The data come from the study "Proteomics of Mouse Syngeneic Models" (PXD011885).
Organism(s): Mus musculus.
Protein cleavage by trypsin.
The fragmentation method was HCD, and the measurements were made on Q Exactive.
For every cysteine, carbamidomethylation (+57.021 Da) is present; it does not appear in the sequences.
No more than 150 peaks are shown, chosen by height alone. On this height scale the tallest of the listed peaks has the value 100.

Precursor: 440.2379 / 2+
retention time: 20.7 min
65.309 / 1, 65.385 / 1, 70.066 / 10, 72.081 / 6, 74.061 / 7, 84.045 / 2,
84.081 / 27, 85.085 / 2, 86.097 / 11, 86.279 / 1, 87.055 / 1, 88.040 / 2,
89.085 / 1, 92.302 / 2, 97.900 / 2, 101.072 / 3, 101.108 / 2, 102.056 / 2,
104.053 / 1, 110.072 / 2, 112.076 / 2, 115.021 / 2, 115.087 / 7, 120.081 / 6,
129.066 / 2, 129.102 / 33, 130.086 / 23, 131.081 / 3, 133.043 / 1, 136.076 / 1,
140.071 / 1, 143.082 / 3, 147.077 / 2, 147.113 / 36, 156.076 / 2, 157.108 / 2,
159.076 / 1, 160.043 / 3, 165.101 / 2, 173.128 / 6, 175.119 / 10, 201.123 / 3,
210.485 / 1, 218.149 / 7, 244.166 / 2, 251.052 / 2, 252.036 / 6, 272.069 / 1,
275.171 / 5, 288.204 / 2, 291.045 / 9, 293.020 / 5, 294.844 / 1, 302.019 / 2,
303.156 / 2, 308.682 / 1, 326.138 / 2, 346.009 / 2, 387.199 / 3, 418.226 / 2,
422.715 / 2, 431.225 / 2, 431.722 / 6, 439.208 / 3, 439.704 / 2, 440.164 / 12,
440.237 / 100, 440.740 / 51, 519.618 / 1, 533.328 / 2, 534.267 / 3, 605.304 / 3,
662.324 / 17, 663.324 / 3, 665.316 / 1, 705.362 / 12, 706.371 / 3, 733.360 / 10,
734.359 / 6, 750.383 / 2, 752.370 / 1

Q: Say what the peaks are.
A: immonium T = 74.06; immonium E-H2O = 84.05; immonium K-NH3 = 84.08; immonium K-NH3 M+1 = 85.09; immonium K = 101.11; immonium E = 102.06; immonium F = 120.08; y1-H2O = 129.10; y1-NH3 = 130.09; y1 = 147.11; y2-NH3 = 201.12; y2 = 218.15; y3 = 275.17; b5^2+ = 303.16; b3 = 387.20; parent-NH3^2+ = 431.72; parent^2+ = 440.24; parent^2+ M+1 = 440.74; b4 = 534.27; b5 = 605.30; b6 = 662.32; b6 M+1 = 663.32; y7-H2O = 705.36; y7-H2O M+1 = 706.37; b7 = 733.36; b7 M+1 = 734.36

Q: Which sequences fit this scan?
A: RTEFAGAK
Assignment confidence: 0.99

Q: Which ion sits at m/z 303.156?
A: m/z: 303.156 | Ion: b5^2+ | Description: the first 5 residues (RTEFA), charge 2+

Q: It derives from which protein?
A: Mitochondrial import inner membrane translocase subunit TIM44 (Timm44, O35857), residues 210 to 217.

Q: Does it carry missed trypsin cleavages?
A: Count: 1. Location: after R1.